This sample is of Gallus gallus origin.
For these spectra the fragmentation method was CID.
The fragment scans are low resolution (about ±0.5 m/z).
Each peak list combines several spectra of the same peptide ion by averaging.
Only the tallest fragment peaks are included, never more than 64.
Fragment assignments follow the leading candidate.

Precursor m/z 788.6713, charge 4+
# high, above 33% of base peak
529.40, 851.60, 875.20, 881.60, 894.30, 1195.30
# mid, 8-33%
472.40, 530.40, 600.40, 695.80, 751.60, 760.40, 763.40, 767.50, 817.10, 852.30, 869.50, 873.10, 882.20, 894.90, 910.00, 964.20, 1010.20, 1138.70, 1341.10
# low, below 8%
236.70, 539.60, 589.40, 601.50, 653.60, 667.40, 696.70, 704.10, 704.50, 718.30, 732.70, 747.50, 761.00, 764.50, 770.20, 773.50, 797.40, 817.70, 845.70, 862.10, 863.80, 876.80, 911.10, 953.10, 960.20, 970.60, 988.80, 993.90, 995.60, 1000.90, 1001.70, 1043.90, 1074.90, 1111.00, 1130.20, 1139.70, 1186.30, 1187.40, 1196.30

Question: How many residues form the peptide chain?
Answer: Peptide length = 30 residues.

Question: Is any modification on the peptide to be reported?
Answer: No, there is none to report.

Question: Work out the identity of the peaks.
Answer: 472.40: y4, 236.70: y4++, 529.40: y5 +G, 600.40: y6 +A, 763.40: y7 +Y, 667.40: y12++, 767.50: b8, 589.40: b12++, 653.60: b13++ +Q, 704.10: b14++ +T, 881.60: b17++ +LLE, 910.00: b18++ +G, 1010.20: b20++ +SI, 1138.70: b22++ +EQ, 1195.30: b23++ +L, 1341.10: b26++ +YAG, 751.60: b15-H2O++, 1186.30: b23-H2O++, 760.40: b15++ or y14++, 817.10: y15++ or b16++, 530.40: y5 isotope, 601.50: y6 isotope, 764.50: y7 isotope

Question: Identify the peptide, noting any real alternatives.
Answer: AGSSHEVVPSLLQTLLEGSIEQLYAGPISR (99%)

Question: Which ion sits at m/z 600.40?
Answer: The peak at m/z 600.40 is the ion y6, which here means the last 6 residues (AGPISR), charge 1+.